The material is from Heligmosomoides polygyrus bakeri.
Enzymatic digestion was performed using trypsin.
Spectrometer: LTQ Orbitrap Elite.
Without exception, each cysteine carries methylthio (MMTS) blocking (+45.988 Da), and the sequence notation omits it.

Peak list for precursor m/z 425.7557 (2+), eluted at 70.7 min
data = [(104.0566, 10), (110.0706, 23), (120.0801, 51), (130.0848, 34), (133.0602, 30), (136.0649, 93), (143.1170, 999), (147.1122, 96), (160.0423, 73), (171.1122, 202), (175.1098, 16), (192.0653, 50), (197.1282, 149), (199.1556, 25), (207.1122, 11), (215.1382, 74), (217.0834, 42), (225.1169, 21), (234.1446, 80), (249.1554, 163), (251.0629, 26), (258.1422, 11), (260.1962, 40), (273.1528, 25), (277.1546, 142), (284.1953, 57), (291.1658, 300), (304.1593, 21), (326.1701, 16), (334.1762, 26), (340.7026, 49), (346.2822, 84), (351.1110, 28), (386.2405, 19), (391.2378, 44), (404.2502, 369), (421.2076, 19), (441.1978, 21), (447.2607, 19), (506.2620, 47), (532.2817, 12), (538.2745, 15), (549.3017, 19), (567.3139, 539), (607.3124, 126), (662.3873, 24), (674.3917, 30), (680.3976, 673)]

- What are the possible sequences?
  GIIYLGSK
Confidence: very strong, 99%

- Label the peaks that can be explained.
  147.1122 [y1], 234.1446 [y2], 291.1658 [y3], 404.2502 [y4], 567.3139 [y5], 680.3976 [y6], 340.7026 [y6 2+], 171.1122 [b2], 284.1953 [b3], 447.2607 [b4], 130.0848 [y1-NH3], 273.1528 [y3-H2O], 386.2405 [y4-H2O], 549.3017 [y5-H2O], 662.3873 [y6-H2O], 143.1170 [a2], 258.1422 [internal LGS], 277.1546 [internal IY], 334.1762 [internal YLG], 421.2076 [internal YLGS]

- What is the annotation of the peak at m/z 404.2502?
  m/z 404.2502 is y4: the last 4 residues (LGSK), charge 1+.